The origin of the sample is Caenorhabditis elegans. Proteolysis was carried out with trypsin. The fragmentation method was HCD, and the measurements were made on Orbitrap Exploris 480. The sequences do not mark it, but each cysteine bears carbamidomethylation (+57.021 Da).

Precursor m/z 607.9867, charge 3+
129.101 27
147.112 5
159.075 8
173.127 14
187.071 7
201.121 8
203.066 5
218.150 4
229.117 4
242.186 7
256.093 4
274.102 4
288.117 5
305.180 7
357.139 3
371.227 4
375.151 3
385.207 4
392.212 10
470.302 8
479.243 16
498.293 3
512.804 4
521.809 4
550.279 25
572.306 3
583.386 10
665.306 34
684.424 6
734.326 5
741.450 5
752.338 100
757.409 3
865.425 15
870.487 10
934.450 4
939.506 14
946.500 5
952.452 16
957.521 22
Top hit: LKEVITGESLSDASSSAK (confidence 99%)
PTMs: none
Intensity explained: 86%
From protein: E3 ubiquitin-protein ligase hecd-1 (hecd-1, V6CLA2)
Position in protein: 1804-1821
Taxon: Caenorhabditis elegans
Residues whose order the peaks leave open: L1-K2, V4-T6
Peak labels: 129.101: y1-H2O, 147.112: y1, 159.075: internal-TG, 187.071: internal-GE, 201.121: y2-NH3, 203.066: internal-SD, 218.150: y2, 229.117: internal-EV, 242.186: b2, 256.093: internal-GES-H2O, 274.102: internal-GES, 288.117: internal-TGE, 305.180: y3, 371.227: b3, 375.151: internal-TGES, 392.212: y4, 479.243: y5, 550.279: y6, 665.306: y7, 684.424: b6, 734.326: y8-H2O, 741.450: b7, 752.338: y8, 865.425: y9, 870.487: b8, 934.450: y10-H2O, 939.506: b9-H2O, 952.452: y10, 957.521: b9